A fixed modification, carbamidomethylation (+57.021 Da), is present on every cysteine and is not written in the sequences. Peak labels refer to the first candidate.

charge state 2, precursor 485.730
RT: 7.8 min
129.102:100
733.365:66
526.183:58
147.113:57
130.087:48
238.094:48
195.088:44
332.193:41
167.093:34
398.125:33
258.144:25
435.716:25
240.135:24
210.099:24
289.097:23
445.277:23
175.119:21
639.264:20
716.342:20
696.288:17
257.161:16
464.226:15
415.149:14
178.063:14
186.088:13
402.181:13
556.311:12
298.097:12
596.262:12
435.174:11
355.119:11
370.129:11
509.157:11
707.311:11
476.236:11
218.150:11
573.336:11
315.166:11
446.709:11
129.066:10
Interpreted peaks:
- 129.102: y1-H2O
- 733.365: y6
- 526.183: b4
- 147.113: y1
- 130.087: y1-NH3
- 238.094: b2
- 332.193: y3
- 398.125: b3
- 258.144: y2-NH3
- 435.716: y7++
- 210.099: a2
- 289.097: int. CQ
- 445.277: y4
- 639.264: b5
- 716.342: y6-NH3
- 696.288: b6
- 257.161: y2-H2O
- 186.088: int. GQ
- 402.181: int. CQL
- 556.311: y5-NH3
- 298.097: int. HC
- 370.129: a3
- 509.157: b4-NH3
- 573.336: y5
- 315.166: y3-NH3
First choice: [Carbamyl]-GHCQLGQK
Estimated probability: 0.90
Modified residues: carbamylation on the N-terminus; Chemical formula: C38H63N15O13S; Bond coverage: 7 of 7; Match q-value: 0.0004; Protein: Complement component C6 (C6, P13671); Protein positions: 771-778; Protein's organism: Homo sapiens; Precursor neutral mass: 969.445 Da; Residues the ladder does not order: none

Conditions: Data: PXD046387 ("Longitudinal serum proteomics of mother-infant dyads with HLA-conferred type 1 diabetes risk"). Material from Homo sapiens was analysed. Experimental condition: material: serum; clinical group: HLA-conferred type 1 diabetes risk. Digestion enzyme: trypsin. Fragmentation was carried out by HCD, with Q Exactive HF as the instrument.